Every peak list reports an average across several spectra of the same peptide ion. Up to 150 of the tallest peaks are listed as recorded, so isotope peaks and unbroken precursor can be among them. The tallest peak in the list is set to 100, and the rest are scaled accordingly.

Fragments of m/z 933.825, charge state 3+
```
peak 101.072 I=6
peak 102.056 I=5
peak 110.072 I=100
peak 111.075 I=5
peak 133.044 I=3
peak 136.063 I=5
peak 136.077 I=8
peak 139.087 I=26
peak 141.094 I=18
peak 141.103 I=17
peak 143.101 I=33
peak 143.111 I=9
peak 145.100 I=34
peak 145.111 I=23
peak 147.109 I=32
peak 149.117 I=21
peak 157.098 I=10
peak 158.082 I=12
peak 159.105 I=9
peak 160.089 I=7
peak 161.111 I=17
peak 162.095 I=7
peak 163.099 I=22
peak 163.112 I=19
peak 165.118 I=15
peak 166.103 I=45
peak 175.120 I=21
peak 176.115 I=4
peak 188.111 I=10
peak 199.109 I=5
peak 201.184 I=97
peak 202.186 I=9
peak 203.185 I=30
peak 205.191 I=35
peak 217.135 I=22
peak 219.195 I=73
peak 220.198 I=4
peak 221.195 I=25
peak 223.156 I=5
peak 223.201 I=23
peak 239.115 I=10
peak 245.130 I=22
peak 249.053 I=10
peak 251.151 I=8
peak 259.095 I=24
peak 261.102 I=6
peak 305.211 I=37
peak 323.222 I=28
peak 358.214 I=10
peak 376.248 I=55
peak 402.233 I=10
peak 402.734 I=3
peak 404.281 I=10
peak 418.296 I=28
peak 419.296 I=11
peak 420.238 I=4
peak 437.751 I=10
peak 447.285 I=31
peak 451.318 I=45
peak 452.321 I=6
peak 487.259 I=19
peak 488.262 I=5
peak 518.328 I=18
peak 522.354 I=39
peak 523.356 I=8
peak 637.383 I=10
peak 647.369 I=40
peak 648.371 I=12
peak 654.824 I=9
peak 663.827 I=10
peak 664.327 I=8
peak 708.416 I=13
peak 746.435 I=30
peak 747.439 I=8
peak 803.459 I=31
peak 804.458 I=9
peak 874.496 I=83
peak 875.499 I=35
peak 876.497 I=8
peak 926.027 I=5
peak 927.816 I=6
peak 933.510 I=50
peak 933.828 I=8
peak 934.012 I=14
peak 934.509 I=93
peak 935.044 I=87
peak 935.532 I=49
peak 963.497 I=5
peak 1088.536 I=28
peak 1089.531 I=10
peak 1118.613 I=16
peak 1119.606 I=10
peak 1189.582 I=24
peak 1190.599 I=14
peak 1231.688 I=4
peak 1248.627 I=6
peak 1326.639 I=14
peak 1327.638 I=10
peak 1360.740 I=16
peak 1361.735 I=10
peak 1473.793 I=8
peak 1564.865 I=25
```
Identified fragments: 451.318 y(1) +K[iTRAQ8plex], 522.354 y(2) +A, 637.383 y(3) +D, 708.416 y(4) +A, 1088.536 y(7) +GC[Carbamidomethyl]Y, 1189.582 y(8) +T, 1326.639 y(9) +H, 663.827 y(9)++, 963.497 y(14)++, 376.248 b(1) +[iTRAQ8plex]-A, 447.285 b(2) +A, 518.328 b(3) +A, 647.369 b(4) +E, 746.435 b(5) +V, 803.459 b(6) +G, 874.496 b(7) +A, 1118.613 b(9) +PF, 1231.688 b(10) +I, 1360.740 b(11) +E, 1473.793 b(12) +I, 654.824 y(9)-H2O++, 927.816 precursor-H2O+++, 933.828 precursor+++, 358.214 int PFI, 487.259 int PFIE, 102.056 Imm-E, 110.072 Imm-H, 133.044 Imm-C(cam), 136.077 Imm-Y, 305.211 intact tag, 111.075 Imm-H isotope, 452.321 y(1) isotope, 488.262 int PFIE isotope, 523.356 y(2) isotope, 648.371 b(4) isotope, 664.327 y(9)++ isotope, 747.439 b(5) isotope, 804.458 b(6) isotope, 875.499 b(7) isotope, 876.497 b(7) 2nd isotope, 1089.531 y(7) isotope, 1119.606 b(9) isotope, 1190.599 y(8) isotope, 1327.638 y(9) isotope, 1361.735 b(11) isotope
Ranked matches:
- [iTRAQ8plex]-AAAEVGAPFIEIHTGC[Carbamidomethyl]YADAK[iTRAQ8plex] (0.99)
Modifications: an iTRAQ 8-plex tag on the N-terminus, carbamidomethylation on C16 and an iTRAQ 8-plex tag on K21 | Formula: C111[13C]14H195N31[15N]2O37S | Explained intensity: 41% | Species: Escherichia coli | Order not fixed by the main ion series: P8-F9, G15-Y17

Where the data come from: The sample derives from Escherichia coli. Fragmentation | HCD.